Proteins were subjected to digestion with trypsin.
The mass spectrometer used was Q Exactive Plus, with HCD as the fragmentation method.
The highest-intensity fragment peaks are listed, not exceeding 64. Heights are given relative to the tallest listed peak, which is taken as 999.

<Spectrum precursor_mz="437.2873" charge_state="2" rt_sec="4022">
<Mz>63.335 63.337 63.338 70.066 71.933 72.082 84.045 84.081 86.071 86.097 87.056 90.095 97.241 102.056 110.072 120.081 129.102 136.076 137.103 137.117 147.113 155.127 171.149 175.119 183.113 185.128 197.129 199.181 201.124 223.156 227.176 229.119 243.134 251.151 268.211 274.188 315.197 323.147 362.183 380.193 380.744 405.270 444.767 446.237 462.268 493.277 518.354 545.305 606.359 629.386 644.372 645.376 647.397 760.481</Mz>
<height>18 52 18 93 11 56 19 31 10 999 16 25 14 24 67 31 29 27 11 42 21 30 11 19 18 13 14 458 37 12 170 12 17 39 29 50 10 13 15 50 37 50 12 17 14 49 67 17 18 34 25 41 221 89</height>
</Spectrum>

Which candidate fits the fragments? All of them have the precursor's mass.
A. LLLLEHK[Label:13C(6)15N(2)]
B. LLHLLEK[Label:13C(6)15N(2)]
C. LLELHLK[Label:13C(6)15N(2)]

C

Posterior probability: 99%
Peak identities:
| m/z | ion |
|---|---|
| 155.127 | y1 |
| 268.211 | y2 |
| 405.270 | y3 |
| 518.354 | y4 |
| 647.397 | y5 |
| 760.481 | y6 |
| 380.744 | y6^2 |
| 227.176 | b2 |
| 606.359 | b5 |
| 137.117 | y1-18 |
| 629.386 | y5-18 |
| 315.197 | y5-18^2 |
| 199.181 | a2 |
| 223.156 | int. LH-28 |
| 243.134 | int. LE |
| 251.151 | int. LH |
| 362.183 | int. ELH-18 |
| 380.193 | int. ELH |
| 493.277 | int. LELH |
| 84.045 | immonium E-18 |
| 86.097 | immonium L/I |
| 102.056 | immonium E |
| 110.072 | immonium H |